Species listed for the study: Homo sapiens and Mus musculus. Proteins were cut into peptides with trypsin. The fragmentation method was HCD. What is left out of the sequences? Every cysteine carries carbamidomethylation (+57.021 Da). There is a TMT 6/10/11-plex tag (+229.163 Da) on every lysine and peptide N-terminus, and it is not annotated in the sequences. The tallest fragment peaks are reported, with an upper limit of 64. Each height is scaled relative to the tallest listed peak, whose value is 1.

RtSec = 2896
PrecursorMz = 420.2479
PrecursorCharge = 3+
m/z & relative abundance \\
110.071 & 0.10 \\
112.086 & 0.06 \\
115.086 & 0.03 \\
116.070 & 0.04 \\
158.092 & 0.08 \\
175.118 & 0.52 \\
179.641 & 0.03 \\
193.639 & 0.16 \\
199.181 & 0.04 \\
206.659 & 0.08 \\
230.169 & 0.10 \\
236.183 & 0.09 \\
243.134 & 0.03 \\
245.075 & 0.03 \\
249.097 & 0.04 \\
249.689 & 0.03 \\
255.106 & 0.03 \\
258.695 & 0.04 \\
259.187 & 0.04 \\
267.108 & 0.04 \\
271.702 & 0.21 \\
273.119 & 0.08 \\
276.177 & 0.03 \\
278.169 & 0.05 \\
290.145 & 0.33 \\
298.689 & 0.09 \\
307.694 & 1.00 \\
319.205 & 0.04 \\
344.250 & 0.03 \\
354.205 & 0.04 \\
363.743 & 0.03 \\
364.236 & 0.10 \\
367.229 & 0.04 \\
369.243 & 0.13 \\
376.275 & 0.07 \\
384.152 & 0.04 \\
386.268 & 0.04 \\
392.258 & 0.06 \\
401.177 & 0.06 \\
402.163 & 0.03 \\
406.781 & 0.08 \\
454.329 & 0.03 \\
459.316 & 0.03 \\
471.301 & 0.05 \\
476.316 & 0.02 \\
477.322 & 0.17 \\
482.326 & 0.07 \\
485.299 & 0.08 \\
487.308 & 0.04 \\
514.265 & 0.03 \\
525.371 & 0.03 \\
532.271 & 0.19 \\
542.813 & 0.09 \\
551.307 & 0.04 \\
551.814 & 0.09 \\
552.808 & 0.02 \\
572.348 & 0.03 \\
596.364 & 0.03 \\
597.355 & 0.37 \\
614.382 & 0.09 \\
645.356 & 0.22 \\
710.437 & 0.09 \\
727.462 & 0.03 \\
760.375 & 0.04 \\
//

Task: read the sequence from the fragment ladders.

Precursor m/z 420.2479, charge 3+, neutral mass 1257.722 Da.

The y series is read from the C-terminus and starts from water plus a proton (19.018):
y1 175.118: +156.100 = R
y2 290.145: +115.027 = D
y4 532.271: +242.126 = a gap, perhaps E + L/I
y5 645.356: +113.085 = L/I
y6 760.375: +115.019 = D
Delta mass, final y ion to intact peptide (MH+): 498.35 = a gap, perhaps L/I + R, after taking off the terminal +229.16

b series read N-terminus first; origin at a proton (1.007):
b1 386.268: +385.261 = R with the terminal +229.16
b3 614.382: +228.114 = a gap, perhaps D + L/I, or E + V
b4 727.462: +113.080 = L/I

From b 386.268, y 760.375 and the neutral mass: 113.09 = L/I

Combined: RLDL{242.126}DR. These steps give only the mass of each gap. L stands for leucine or isoleucine, which have the same mass.

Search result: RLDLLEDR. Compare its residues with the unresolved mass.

242.126: LE, 242.127 by calculation
The whole peptide comes to 1257.724 Da, against 1257.722 measured.

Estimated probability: 99%
Interpreted peaks: 307.694: b3++ | 175.118: y1 | 597.355: b3-NH3 | 290.145: y2 | 645.356: y5 | 532.271: y4 | 193.639: b1++ | 364.236: b4++ | 230.169: cleaved tag | 542.813: b7++ | 614.382: b3 | 298.689: b3-H2O++ | 710.437: b4-NH3 | 158.092: y1-NH3 | 273.119: y2-NH3 | 485.299: b6++ | 482.326: b2-NH3 | 401.177: y3-H2O | 112.086: Imm-R-NH3 | 386.268: b1 | 760.375: y6 | 245.075: int. ED | 514.265: y4-H2O | 243.134: int. LE | 727.462: b4 | 402.163: y3-NH3